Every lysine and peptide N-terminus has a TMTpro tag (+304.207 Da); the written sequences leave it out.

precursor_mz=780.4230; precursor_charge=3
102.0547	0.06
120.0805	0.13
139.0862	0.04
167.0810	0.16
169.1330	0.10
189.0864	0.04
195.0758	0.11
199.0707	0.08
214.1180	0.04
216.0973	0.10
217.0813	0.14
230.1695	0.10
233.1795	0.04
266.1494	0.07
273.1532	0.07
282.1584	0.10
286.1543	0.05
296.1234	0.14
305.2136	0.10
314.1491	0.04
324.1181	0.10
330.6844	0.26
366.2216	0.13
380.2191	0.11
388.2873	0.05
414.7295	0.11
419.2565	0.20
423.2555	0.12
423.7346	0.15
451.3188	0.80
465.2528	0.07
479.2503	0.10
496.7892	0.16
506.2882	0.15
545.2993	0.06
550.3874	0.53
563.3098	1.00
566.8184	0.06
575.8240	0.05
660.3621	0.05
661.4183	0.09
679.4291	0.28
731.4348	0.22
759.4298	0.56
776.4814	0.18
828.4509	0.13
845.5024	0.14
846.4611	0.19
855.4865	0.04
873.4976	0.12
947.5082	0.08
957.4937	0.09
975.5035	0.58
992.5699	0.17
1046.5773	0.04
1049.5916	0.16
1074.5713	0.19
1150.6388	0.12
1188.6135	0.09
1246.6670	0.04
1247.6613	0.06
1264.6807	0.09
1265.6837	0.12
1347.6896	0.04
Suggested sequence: NSGPVSEVN(-nh3)TGFSPEVK
Chance of being right: 0.30
Close rivals: n/a
Precursor neutral mass: 2338.247 Da
Marked peaks: 102.0547 [imm E]; 120.0805 [imm F]; 189.0864 [internal SE-CO]; 199.0707 [internal N(-nh3)T]; 217.0813 [internal SE]; 305.2136 [tag ion]; 419.2565 [b1]; 423.2555 [y5-H2O^2]; 451.3188 [y1]; 496.7892 [y6-H2O^2]; 506.2882 [b2]; 545.2993 [b3-H2O]; 550.3874 [y2]; 563.3098 [b3]; 575.8240 [y8-H2O^2]; 660.3621 [b4]; 661.4183 [y3-H2O]; 679.4291 [y3]; 731.4348 [a5]; 759.4298 [b5]; 776.4814 [y4]; 828.4509 [b6-H2O]; 845.5024 [y5-H2O]; 846.4611 [b6]; 947.5082 [a7]; 957.4937 [b7-H2O]; 975.5035 [b7]; 992.5699 [y6-H2O]; 1046.5773 [a8]; 1049.5916 [y7-H2O]; 1074.5713 [b8]; 1150.6388 [y8-H2O]; 1247.6613 [y9-H2O]

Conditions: TMT-labelled peptides enriched for phosphopeptides (pS/pT/pY), fractionated, analysed by LC-MS with a 180 min gradient. Protease used: trypsin. The method of fragmentation was HCD.